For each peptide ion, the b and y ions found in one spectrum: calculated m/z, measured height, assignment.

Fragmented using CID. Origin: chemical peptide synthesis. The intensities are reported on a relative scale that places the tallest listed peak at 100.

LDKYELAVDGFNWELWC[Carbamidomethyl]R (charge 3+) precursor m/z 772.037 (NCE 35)
317.660 ... 2 [y4^2]
335.150 ... 35 [y2]
357.213 ... 5 [b3]
417.224 ... 2 [b7^2]
466.758 ... 7 [b8^2]
475.221 ... 9 [y6^2]
520.277 ... 7 [b4]
521.229 ... 97 [y3]
524.271 ... 7 [b9^2]
532.243 ... 15 [y7^2]
552.782 ... 3 [b10^2]
605.777 ... 11 [y8^2]
626.316 ... 13 [b11^2]
634.313 ... 100 [y4]
649.319 ... 19 [b5]
683.338 ... 29 [b12^2]
691.801 ... 38 [y10^2]
741.335 ... 37 [y11^2]
762.403 ... 36 [b6]
763.356 ... 80 [y5]
776.378 ... 1 [b13^2]
833.440 ... 51 [b7]
840.899 ... 39 [b14^2]
897.441 ... 20 [b15^2]
897.917 ... 33 [y14^2]
932.509 ... 58 [b8]
949.435 ... 51 [y6]
979.449 ... 5 [y15^2]
990.481 ... 24 [b16^2]
1043.496 ... 7 [y16^2]
1047.536 ... 23 [b9]
1063.478 ... 33 [y7]
1070.496 ... 14 [b17^2]
1101.010 ... 4 [y17^2]
1104.557 ... 9 [b10]
1210.546 ... 5 [y8]
1251.626 ... 11 [b11]
1267.568 ... 8 [y9]
1365.668 ... 10 [b12]
1382.595 ... 13 [y10]
1551.748 ... 1 [b13]
1552.700 ... 2 [y12]

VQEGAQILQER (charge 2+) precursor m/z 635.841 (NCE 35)
228.134 ... 20 [b2]
304.162 ... 12 [y2]
329.698 ... 1 [y5^2]
357.177 ... 16 [b3]
414.198 ... 4 [b4]
432.220 ... 41 [y3]
457.756 ... 2 [y8^2]
485.235 ... 8 [b5]
522.278 ... 13 [y9^2]
545.304 ... 51 [y4]
586.307 ... 17 [y10^2]
613.294 ... 16 [b6]
658.388 ... 29 [y5]
726.378 ... 21 [b7]
786.447 ... 34 [y6]
839.462 ... 21 [b8]
857.484 ... 9 [y7]
914.505 ... 49 [y8]
967.521 ... 11 [b9]
1043.548 ... 100 [y9]
1096.563 ... 7 [b10]

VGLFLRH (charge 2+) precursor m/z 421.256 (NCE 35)
156.077 ... 66 [y1]
157.097 ... 14 [b2]
270.181 ... 25 [b3]
286.669 ... 8 [y4^2]
312.178 ... 24 [y2]
343.211 ... 100 [y5^2]
371.722 ... 99 [y6^2]
425.262 ... 10 [y3]
530.334 ... 9 [b5]
572.330 ... 93 [y4]
685.414 ... 17 [y5]
686.435 ... 66 [b6]
742.436 ... 15 [y6]